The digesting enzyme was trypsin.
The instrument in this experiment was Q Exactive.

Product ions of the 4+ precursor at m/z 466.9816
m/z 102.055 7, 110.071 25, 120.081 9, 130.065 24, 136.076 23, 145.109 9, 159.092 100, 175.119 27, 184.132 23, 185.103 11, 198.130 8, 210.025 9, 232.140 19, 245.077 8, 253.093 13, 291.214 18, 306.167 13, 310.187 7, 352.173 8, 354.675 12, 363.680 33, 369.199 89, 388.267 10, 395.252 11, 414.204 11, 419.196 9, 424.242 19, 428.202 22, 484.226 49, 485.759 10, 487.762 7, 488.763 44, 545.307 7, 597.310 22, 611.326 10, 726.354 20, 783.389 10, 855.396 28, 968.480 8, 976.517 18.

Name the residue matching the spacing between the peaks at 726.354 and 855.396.
Gap 129.042: glutamate (E), residue mass 129.043.

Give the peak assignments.
159.092 (immonium W), 369.199 (y3), 484.226 (y4), 363.680 (b5^2), 855.396 (b6), 175.119 (y1), 110.071 (immonium H), 428.202 (b6^2), 597.310 (y5), 726.354 (b5), 232.140 (y2), 306.167 (b4^2), 253.093 (int DH), 354.675 (b5-H2O^2), 185.103 (y3^2), 395.252 (b2), 783.389 (y6), 611.326 (b4), 145.109 (intact tag), 419.196 (b6-H2O^2), 968.480 (b7), 352.173 (y3-NH3), 198.130 (b2^2), 245.077 (int DE), 102.055 (immonium E)

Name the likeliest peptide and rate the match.
[iTRAQ4plex]-LHTDDELNWLDHGR
Reliability: confident, 99%
Other candidates: none

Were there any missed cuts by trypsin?
Missed cleavages: none.

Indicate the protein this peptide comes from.
Talin-1 (Tln1, P26039), residues 165 to 178.